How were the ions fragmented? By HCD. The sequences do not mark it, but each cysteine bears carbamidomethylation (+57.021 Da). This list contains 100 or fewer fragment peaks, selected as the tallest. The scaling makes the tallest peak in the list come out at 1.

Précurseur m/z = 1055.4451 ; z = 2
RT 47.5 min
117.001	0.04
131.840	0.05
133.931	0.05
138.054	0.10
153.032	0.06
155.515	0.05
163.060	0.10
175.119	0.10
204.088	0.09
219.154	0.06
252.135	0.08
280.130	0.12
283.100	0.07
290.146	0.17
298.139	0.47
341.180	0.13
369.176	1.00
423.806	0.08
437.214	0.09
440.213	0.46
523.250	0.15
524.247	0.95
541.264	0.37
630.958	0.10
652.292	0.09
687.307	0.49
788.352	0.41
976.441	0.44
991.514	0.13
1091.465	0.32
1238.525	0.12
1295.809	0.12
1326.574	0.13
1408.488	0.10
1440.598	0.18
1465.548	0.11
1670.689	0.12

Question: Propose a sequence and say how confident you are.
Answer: {"[-17.0265]-QSVAATEDSFDSTTYSFRD": 0.99}

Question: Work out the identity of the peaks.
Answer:
b3-H2O	280.130
y2	290.146
b3	298.139
a4	341.180
b4	369.176
y3	437.214
b5	440.213
b6-H2O	523.250
y4	524.247
b6	541.264
b7-H2O	652.292
y5	687.307
y6	788.352
y8	976.441
y9	1091.465
y10	1238.525
y12	1440.598
y14	1670.689

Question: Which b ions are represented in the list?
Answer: b3, b4, b5 and b6.

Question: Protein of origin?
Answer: E3 ubiquitin-protein ligase ZNRF4 (ZNRF4, Q8WWF5), residues 353 to 371.

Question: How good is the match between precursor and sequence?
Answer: Error in ppm: -2.6 (calculated m/z 1055.4478).